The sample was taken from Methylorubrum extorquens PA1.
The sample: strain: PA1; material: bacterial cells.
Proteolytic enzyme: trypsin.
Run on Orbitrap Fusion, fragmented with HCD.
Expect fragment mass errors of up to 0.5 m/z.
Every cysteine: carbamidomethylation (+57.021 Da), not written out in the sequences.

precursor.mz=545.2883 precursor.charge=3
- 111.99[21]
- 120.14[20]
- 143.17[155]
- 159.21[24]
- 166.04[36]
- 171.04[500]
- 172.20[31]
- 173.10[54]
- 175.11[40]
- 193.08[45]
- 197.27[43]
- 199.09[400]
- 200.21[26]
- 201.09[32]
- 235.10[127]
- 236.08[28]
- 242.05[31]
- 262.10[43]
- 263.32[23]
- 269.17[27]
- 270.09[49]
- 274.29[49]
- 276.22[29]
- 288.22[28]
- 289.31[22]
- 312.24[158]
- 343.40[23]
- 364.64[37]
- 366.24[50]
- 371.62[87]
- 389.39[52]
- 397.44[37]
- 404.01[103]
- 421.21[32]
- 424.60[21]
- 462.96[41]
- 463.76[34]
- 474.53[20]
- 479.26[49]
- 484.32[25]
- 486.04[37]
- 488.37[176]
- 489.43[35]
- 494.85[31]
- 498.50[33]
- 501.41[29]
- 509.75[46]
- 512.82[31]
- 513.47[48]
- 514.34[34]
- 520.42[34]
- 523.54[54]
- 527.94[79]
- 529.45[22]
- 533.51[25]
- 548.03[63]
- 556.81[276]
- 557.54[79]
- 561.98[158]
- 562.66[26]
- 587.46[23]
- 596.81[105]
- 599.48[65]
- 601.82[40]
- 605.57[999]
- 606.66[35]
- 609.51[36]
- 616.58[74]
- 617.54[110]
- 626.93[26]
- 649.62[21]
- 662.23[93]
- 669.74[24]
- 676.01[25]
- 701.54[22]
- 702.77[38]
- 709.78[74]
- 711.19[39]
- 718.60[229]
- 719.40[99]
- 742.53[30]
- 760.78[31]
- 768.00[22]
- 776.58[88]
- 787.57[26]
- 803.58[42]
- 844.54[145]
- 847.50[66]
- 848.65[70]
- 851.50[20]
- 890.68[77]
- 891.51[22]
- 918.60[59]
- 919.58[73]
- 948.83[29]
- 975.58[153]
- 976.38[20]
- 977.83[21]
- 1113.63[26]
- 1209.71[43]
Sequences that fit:
1. VVLLPHMGSATHESR	99%
PTMs: none
Mass error: +1.5 ppm
Explained intensity: 48%
Bonds covered: 9 of 14
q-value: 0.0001
Interpreted peaks: 171.04 a2; 175.11 y1; 199.09 b2; 262.10 y2; 312.24 b3; 371.62 y10(3+); 404.01 y11(3+); 488.37 y9(2+); 556.81 y10(2+); 605.57 y11(2+); 662.23 y12(2+); 718.60 y13(2+); 844.54 y8; 847.50 b8; 975.58 y9; 976.38 y9 isotope